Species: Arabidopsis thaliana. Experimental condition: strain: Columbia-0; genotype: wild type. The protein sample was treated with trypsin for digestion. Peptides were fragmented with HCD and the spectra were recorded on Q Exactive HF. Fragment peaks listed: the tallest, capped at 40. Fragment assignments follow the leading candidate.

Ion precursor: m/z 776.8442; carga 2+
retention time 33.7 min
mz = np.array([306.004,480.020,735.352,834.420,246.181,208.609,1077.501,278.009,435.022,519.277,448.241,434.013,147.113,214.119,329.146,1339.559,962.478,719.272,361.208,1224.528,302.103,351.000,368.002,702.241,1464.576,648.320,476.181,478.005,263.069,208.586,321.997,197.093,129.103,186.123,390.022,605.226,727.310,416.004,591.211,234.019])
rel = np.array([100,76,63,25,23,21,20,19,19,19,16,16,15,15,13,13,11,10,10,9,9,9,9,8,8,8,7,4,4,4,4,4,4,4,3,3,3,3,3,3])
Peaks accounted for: 147.113 (y1 +K) | 246.181 (y2 +V) | 361.208 (y3 +D) | 448.241 (y4 +S) | 519.277 (y5 +A) | 648.320 (y6 +E) | 735.352 (y7 +S) | 834.420 (y8 +V) | 962.478 (y9 +Q) | 1077.501 (y10 +D) | 1339.559 (y12 +DM[Oxidation]) | 727.310 (y13²⁺ +N) | 214.119 (b2 +VN) | 329.146 (b3 +D) | 476.181 (b4 +M[Oxidation]) | 591.211 (b5 +D) | 719.272 (b6 +Q) | 129.103 (y1-H2O) | 197.093 (b2-NH3) | 702.241 (b6-NH3) | 186.123 (a2) | 263.069 (DM[Oxidation] internal)
Top hit: VNDM[Oxidation]DQVSEASDVK (99%)
Calculated mass: 1551.6723 Da | Precursor error: +1.0 ppm | Share of listed intensity explained: 48% | Bonds covered: 13 of 13 | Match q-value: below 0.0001